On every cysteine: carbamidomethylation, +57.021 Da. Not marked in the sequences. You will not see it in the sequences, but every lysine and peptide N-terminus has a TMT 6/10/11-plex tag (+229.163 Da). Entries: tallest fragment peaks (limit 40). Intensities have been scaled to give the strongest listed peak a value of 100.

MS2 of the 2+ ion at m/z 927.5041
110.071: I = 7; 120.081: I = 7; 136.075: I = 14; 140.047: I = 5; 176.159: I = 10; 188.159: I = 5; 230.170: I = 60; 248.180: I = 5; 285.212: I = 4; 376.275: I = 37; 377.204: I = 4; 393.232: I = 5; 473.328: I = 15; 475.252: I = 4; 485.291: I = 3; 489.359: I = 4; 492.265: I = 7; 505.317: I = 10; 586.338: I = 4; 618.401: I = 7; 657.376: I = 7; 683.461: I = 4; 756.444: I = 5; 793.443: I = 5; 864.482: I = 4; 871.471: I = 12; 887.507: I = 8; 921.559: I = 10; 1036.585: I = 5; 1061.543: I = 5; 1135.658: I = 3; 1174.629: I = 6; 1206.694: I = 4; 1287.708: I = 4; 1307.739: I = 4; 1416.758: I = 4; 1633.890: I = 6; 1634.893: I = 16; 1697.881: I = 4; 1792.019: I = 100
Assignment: GGMLGVMAAENFAK (confidence 60%); ISMEEMRRSEK (confidence 15%)
More than one sequence is compatible with the scan.
Measured neutral mass: 1852.994 Da
Ions assigned for the leading candidate: 376.275 [y1], 475.252 [b3], 120.081 [F immonium], 230.170 [whole tag]

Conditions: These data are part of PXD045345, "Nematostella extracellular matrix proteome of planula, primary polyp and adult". Organism of origin: Nematostella vectensis. The protease here was trypsin. Instrument = Q Exactive.